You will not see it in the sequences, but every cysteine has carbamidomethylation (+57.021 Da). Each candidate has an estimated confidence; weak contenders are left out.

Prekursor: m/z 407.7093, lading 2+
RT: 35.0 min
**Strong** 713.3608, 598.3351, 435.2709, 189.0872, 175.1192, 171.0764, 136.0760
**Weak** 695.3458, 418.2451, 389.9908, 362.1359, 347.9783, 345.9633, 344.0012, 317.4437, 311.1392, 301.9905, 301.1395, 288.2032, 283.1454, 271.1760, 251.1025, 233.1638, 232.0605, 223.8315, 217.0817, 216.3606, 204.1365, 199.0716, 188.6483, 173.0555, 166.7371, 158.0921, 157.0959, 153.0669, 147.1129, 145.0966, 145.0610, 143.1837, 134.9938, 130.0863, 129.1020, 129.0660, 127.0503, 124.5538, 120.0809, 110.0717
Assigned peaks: F immonium 120.08, Y immonium 136.08, y1-NH3 158.09, y1 175.12, a2 189.09, b2-H2O 199.07, b2 217.08, y2-NH3 271.18, internal-YF-CO 283.15, y2 288.20, internal-YF 311.14, b3-H2O 362.14, y3-NH3 418.25, y3 435.27, y4 598.34, y5-H2O 695.35, y5 713.36
Proposed peptide: TDYFIR (99%)
Error: +2.4 ppm; Share of listed intensity explained: 74%; Source protein: Tyrosine-protein phosphatase non-receptor type 12 (PTPN12, Q05209); Taxon: Homo sapiens; Neutral mass: 813.404 Da; Order not shown by the fragments: none

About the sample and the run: The sample was sourced from Homo sapiens. The proteins had been digested by trypsin. Frag. method: HCD.